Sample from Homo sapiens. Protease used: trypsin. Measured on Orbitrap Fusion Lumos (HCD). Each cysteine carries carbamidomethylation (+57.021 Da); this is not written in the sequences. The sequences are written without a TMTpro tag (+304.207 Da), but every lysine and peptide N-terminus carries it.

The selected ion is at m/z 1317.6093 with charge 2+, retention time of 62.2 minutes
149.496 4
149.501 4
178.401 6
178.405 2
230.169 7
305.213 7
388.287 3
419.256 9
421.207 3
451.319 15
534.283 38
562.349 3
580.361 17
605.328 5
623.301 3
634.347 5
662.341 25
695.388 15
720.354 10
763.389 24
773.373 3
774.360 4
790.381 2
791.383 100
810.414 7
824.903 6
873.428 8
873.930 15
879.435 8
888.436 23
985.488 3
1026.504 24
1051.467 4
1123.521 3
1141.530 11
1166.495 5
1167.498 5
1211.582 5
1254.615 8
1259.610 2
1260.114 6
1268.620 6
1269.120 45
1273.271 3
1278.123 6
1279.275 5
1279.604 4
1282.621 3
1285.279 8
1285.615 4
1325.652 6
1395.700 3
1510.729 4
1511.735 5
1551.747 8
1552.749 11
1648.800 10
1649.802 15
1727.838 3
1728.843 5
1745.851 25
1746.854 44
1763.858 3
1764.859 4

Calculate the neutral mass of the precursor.
Computed: 2633.204 Da. Method: (m/z − 1.00728) × 2.

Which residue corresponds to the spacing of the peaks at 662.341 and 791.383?
A gap of 129.042 fits glutamate (E), residue mass 129.043.

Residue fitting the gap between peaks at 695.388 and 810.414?
The match is aspartate (D): gap 115.026, residue mass 115.027.

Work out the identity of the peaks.
305.213 is intact tag, 419.256 is b1, 421.207 is internal EPPP, 451.319 is y1, 534.283 is b2, 562.349 is y2-H2O, 580.361 is y2, 605.328 is internal PPPEAL, 623.301 is internal PPEALD, 634.347 is a3, 662.341 is b3, 695.388 is y3, 763.389 is a4, 773.373 is b4-H2O, 774.360 is b4-NH3, 791.383 is b4, 810.414 is y4, 824.903 is y12-H3PO4++, 873.428 is y13-H3PO4++, 873.930 is y13-H3PO4++ isotope, 879.435 is y5-H3PO4, 888.436 is b5, 985.488 is b6, 1026.504 is y6-H3PO4, 1141.530 is y7-H3PO4, 1211.582 is b8, 1254.615 is y8-H3PO4, 1268.620 is p-H3PO4++, 1282.621 is b9, 1325.652 is y9-H3PO4, 1395.700 is b10, 1510.729 is b11, 1511.735 is b11 isotope, 1551.747 is y11-H3PO4, 1552.749 is y11-H3PO4 isotope, 1648.800 is y12-H3PO4, 1649.802 is y12-H3PO4 isotope, 1745.851 is y13-H3PO4, 1746.854 is y13-H3PO4 isotope

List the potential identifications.
1. NDQEPPPEALDFS(+79.97)DDEK: very strong

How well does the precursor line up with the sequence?
The error is +0.4 ppm relative to the theoretical m/z of 1317.6088.

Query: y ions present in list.
y1, y2, y3 and y4.

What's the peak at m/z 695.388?
m/z 695.388, ion y3, the last 3 residues (DEK), charge 1+.